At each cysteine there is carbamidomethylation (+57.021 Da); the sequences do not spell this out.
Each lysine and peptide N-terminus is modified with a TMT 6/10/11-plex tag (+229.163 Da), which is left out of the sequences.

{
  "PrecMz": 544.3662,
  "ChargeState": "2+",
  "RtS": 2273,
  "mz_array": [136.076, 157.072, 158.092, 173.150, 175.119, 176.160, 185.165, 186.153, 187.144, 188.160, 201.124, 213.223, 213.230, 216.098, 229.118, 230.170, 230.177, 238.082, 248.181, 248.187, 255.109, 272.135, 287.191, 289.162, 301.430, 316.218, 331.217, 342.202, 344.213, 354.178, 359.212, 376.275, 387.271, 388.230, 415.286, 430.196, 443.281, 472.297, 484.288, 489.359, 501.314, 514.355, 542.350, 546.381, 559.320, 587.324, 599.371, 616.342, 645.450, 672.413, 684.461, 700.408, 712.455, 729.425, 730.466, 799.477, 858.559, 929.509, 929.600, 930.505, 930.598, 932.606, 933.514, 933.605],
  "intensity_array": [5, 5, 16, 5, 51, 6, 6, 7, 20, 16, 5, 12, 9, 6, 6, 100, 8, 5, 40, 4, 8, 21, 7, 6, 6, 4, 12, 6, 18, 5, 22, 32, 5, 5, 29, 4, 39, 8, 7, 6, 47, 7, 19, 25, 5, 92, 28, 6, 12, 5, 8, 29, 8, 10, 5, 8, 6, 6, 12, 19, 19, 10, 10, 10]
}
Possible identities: {"GGVVGIK": 0.99}
Formula: C44[13C]8H92N10[15N]2O12 | Monoisotopic mass: 1086.7167 Da | Precursor error: +1.1 ppm | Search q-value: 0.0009 | Neutral mass: 1086.718 Da | Order taken from the database: none
Ions assigned: cleaved tag 230.170, b1 287.191, a2 316.218, b2 344.213, y1 376.275, a3 415.286, b3 443.281, y2 489.359, a4 514.355, b4 542.350, y3 546.381, b5 599.371, y4 645.450, a6 684.461, b6 712.455
Likely co-fragmented peptide: EIDLVNR [z=2] - y1 175.119, y2 289.162, y3 388.230, b2 472.297, y4 501.314, b3 587.324, y5 616.342, b4 700.408, y6 729.425, b5 799.477

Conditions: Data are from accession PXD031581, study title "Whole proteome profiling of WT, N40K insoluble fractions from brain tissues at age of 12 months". The biological source of the sample is Mus musculus. Conditions of this sample: run type: fraction series; material: hippocampus; time: 12 months of age; extract: RIPA-insoluble fraction (8 M urea, 2% SDS); tmt mix: wild type and N40K transgenic; fraction: 33. Digested with trypsin. The mass spectrometer used was Q Exactive HF, with HCD as the fragmentation method.